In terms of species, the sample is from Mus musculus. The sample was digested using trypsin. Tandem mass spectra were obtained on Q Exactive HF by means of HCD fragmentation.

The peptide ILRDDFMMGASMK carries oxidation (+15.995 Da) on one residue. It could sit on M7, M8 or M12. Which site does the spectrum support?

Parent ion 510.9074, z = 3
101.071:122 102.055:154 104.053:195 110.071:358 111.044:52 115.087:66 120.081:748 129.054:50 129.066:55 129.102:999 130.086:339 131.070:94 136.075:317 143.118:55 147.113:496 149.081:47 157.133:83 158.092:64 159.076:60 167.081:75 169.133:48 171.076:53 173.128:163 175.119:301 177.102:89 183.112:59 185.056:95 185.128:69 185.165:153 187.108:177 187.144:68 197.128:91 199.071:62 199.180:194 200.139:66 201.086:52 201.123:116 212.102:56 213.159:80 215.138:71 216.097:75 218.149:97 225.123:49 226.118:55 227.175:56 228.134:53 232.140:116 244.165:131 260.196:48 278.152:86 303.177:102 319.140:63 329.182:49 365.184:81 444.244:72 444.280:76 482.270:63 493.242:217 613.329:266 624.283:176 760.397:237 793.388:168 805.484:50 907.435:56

Fits M7, not M8: y6 at 624.283 and b7 at 907.435. ion(s): y2 at 278.152, y5 at 493.242 and y6 at 624.283 | fits: M7 | does not fit: M12. Answer: M7 (ILRDDFM(+15.99)MGASMK).

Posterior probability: 99%
Peak assignments: y1 147.113 | y2 278.152 | y3 365.184 | y5 493.242 | y6 624.283 | b2 227.175 | b5 613.329 | b6 760.397 | b7 907.435 | y1-H2O 129.102 | y1-NH3 130.086 | a2 199.180 | internal GAS 216.097 | immonium M 104.053 | immonium F 120.081